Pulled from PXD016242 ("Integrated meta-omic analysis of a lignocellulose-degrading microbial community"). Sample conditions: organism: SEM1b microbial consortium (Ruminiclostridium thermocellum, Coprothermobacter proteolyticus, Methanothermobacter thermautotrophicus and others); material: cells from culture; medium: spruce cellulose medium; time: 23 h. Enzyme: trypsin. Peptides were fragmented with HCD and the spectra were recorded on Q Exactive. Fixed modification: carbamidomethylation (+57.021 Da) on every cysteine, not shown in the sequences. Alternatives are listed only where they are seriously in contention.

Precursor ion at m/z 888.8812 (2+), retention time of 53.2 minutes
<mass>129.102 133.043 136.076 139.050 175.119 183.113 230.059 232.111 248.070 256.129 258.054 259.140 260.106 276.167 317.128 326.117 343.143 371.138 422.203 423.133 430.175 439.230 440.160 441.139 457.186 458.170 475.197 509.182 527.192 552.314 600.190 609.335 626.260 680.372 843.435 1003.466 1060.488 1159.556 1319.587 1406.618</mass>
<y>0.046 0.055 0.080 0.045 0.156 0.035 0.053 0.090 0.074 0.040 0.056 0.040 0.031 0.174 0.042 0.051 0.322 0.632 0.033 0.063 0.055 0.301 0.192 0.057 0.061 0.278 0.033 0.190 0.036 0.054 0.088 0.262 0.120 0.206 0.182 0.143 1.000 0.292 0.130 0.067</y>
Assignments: a1 133.043, Imm-Y 136.076, y1 175.119, a2 230.059, internal-CV-CO 232.111, internal-SC 248.070, b2 258.054, y2-NH3 259.140, internal-CV 260.106, y2 276.167, internal-CVG 317.128, a3 343.143, b3 371.138, y3-NH3 422.203, a4 430.175, y3 439.230, b4-H2O 440.160, b4-NH3 441.139, b4 458.170, y4 552.314, b5-H2O 600.190, y5 609.335, y6 680.372, y7 843.435, y8 1003.466, y9 1060.488, y10 1159.556, y11 1319.587, y12 1406.618
Top hit: CN(-17.03)LSCVGCYAGLYTR [0.75]
Observed mass: 1775.748 Da